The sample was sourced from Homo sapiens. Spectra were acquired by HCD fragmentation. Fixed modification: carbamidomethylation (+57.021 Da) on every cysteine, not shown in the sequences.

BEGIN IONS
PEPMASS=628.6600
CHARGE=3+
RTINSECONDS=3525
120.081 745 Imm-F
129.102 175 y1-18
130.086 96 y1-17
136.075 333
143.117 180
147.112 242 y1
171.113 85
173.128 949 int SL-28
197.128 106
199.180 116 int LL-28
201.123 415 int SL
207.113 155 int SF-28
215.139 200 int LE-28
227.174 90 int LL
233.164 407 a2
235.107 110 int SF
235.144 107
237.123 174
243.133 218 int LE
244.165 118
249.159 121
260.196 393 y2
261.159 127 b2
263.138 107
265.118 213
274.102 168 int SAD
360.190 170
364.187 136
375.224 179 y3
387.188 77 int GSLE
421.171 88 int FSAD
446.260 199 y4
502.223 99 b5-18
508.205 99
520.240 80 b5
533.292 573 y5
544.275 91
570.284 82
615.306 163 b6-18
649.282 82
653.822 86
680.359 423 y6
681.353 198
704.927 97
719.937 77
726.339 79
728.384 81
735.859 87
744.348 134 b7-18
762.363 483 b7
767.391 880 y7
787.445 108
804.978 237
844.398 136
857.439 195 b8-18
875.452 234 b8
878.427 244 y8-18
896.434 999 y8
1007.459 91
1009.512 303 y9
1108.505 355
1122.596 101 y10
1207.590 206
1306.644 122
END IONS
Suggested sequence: FLDGSLELLESFSADIK
P(correct): 99%
Alternative assignments: n/a
Elemental formula: C86H134N18O29 | Error: +0.9 ppm | Explained intensity: 71% | Backbone bonds with an ion: 12 of 16 | From protein: Corticosteroid-binding globulin (SERPINA6, P08185) | Protein positions: 132-148 | Taxon: Homo sapiens | Precursor neutral mass: 1882.958 Da | Residues the ladder does not order: F1-L2, D3-S5, L6-E7